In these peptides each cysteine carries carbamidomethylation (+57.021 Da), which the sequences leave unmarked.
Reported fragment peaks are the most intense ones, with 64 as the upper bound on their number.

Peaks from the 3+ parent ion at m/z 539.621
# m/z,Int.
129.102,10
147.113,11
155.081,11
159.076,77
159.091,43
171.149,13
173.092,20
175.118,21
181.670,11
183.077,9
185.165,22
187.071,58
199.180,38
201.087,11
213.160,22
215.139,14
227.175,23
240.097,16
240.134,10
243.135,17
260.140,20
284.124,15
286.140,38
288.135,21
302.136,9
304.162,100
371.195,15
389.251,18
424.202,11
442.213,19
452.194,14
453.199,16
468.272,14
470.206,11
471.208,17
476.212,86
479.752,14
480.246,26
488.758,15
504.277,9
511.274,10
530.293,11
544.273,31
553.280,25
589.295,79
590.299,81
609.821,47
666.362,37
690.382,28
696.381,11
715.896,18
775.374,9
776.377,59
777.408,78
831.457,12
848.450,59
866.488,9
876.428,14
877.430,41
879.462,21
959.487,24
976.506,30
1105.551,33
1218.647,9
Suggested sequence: DAVLLEQASVSDNKK 0.99
Molecular formula: C68H117N19O26; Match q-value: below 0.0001; Observed mass: 1615.841 Da; Stretches of unproven order: D1-A2, V10-S11, N13-K14
Peaks accounted for: 777.408 y(7); 159.076 a(2); 848.450 y(8); 187.071 b(2); 609.821 y(11)^2+; 286.140 b(3); 666.362 y(12)^2+; 1105.551 y(10); 544.273 y(10)-H2O^2+; 976.506 y(9); 690.382 y(6); 480.246 y(9)-NH3^2+; 553.280 y(10)^2+; 959.487 y(9)-NH3; 715.896 y(13)^2+; 389.251 y(3); 488.758 y(9)^2+; 371.195 internal-LEQ; 479.752 y(9)-H2O^2+; 147.113 y(1); 129.102 y(1)-H2O; 1218.647 y(11); 504.277 y(4)
Probable second peptide in the scan: EATWLGDER [z=2] - 175.118 y(1); 201.087 b(2); 302.136 b(3); 304.162 y(2); 476.212 y(4); 589.295 y(5); 775.374 y(6); 876.428 y(7)

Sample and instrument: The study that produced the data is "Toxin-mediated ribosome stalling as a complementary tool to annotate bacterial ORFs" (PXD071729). Organism(s): Mycobacterium tuberculosis H37Rv. Enzyme used for proteolysis: trypsin. Measured on Orbitrap Eclipse.